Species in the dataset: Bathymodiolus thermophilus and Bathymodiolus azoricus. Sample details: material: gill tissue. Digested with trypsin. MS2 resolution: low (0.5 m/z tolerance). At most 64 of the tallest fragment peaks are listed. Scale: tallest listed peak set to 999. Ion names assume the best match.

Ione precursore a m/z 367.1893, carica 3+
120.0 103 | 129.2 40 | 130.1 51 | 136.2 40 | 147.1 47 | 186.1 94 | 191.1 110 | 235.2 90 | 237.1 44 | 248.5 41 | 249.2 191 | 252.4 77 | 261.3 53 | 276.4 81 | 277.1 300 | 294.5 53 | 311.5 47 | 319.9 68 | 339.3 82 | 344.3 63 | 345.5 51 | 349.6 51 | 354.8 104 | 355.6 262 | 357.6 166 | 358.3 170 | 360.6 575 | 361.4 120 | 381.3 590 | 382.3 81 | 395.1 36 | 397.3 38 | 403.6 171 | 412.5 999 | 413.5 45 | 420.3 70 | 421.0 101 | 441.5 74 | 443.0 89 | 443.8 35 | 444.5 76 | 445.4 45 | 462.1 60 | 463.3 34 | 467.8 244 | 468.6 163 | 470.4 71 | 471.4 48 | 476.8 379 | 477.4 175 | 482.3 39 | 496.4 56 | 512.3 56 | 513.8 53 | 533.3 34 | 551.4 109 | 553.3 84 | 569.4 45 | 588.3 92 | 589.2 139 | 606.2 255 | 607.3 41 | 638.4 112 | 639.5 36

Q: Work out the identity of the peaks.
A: {"y1+": 147.1, "y3+": 381.3, "y3++": 191.1, "y5+": 551.4, "y5++": 276.4, "y6+": 638.4, "y6++": 319.9, "y8++": 412.5, "y9++": 476.8, "b2+": 277.1, "b6+": 606.2, "b7++": 360.6, "y1-H2O+": 129.2, "b6-H2O+": 588.3, "a2+": 249.2, "y3+ 13C": 382.3, "b6+ 13C": 607.3, "y6+ 13C": 639.5}

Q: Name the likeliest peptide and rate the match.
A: FENASGLPHK [0.99]

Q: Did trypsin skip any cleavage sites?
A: Missed cleavages: none.

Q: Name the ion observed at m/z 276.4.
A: The ion observed at m/z 276.4 is y5++. It represents the last 5 residues (GLPHK), charge 2+.

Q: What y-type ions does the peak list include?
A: y1, y3, y5, y6, y8 and y9.

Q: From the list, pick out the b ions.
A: b2, b6 and b7.